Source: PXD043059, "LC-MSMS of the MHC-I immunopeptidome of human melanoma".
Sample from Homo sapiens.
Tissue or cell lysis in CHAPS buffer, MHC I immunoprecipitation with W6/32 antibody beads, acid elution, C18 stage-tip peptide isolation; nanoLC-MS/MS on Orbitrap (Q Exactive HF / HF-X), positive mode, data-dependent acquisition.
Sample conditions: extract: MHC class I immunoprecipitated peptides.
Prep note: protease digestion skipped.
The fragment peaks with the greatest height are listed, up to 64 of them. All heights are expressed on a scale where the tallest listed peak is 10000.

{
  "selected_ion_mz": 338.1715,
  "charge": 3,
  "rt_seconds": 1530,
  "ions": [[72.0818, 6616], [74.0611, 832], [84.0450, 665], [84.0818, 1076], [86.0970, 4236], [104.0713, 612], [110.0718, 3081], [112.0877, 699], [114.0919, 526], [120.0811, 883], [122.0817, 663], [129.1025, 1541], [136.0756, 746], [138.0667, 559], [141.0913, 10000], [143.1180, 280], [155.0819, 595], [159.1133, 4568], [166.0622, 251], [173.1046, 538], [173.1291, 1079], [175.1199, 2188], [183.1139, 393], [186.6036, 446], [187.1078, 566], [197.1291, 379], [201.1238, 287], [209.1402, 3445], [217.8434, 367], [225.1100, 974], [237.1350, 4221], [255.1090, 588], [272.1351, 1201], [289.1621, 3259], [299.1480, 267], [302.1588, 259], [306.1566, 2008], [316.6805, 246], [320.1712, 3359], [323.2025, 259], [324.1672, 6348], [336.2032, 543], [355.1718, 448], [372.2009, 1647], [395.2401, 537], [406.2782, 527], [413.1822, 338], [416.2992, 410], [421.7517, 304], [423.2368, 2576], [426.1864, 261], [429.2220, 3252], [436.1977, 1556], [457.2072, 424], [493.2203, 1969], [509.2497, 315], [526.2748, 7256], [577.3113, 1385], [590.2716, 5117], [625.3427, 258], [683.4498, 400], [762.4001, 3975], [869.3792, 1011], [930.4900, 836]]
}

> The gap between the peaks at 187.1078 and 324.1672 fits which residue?
The two peaks differ by 137.0594; this matches histidine (H), residue mass 137.0589.

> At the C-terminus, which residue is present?
It is arginine (R).

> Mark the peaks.
72.0818 imm. V | 110.0718 imm. H | 112.0877 imm. R-NH3 | 159.1133 a2+ | 175.1199 y1+ | 187.1078 b2+ | 272.1351 y2-NH3+ | 289.1621 y2+ | 306.1566 b3-H2O+ | 324.1672 b3+ | 336.2032 internal-VHV | 372.2009 y3-CH4SO+ | 395.2401 a4+ | 423.2368 b4+ | 429.2220 y4-CH4SO+ | 436.1977 y3+ | 493.2203 y4+ | 526.2748 y5-CH4SO+ | 577.3113 b6+ | 590.2716 y5+ | 625.3427 y6-CH4SO+ | 762.4001 y7-CH4SO+

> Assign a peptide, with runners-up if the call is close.
#1 SVHVPGM(+15.99)NR (0.99)

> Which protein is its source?
Lysine-specific histone demethylase 2 (KDM1B, Q8NB78), residues 259 to 267.

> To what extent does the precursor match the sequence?
Computed m/z 338.1713, giving +0.7 ppm error.